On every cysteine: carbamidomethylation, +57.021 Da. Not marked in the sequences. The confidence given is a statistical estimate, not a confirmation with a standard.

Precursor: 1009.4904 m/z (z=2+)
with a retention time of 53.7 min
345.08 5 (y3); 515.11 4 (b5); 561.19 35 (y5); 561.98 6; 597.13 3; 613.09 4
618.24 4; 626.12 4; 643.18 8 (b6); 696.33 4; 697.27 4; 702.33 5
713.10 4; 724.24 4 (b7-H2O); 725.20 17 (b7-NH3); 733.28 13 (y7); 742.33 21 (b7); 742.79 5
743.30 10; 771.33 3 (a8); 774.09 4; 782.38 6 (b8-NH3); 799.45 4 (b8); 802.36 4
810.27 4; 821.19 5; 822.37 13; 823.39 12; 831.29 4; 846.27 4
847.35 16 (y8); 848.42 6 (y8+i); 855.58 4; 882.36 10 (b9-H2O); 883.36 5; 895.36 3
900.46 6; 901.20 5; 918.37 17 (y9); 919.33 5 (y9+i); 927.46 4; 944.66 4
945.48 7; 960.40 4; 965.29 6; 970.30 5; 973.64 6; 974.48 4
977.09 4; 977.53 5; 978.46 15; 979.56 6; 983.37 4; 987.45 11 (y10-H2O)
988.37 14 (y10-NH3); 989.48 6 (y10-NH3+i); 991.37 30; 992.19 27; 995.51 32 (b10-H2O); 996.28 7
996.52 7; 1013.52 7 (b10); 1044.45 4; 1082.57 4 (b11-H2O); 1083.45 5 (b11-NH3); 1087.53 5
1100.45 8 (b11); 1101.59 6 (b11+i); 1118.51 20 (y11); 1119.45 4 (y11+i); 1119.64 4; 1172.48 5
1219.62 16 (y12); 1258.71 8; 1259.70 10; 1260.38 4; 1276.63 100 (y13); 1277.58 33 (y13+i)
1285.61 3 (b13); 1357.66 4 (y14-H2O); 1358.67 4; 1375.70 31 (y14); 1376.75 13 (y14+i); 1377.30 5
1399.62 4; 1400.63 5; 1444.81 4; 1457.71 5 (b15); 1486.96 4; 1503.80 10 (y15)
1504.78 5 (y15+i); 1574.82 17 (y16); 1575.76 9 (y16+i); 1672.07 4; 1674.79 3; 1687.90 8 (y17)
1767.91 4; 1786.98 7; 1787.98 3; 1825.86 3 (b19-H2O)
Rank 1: NSEIAQVGTISANGDSEIGR
Posterior probability: 99%
Alternative assignments: -
Mods: none
Precursor error: -2.5 ppm
Share of listed intensity explained: 61%
Bonds covered: 13 of 19
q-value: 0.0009
Protein: Chaperonin GroEL (groL, A0A7Y2W4X6)
Cleavage: one end was not made by the enzyme
Stretches of unproven order: N1-E3, G14-D15, S16-E17, I18-R20

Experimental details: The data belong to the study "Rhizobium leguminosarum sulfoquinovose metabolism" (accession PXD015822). organism=Rhizobium cf. leguminosarum. Sample details: material: whole cell lysate; treatment: sulfoquinovose. The digest was prepared with trypsin. How were the spectra acquired? On LTQ Orbitrap Elite, using CID. Low-resolution MS/MS; allow 0.5 m/z on fragment masses.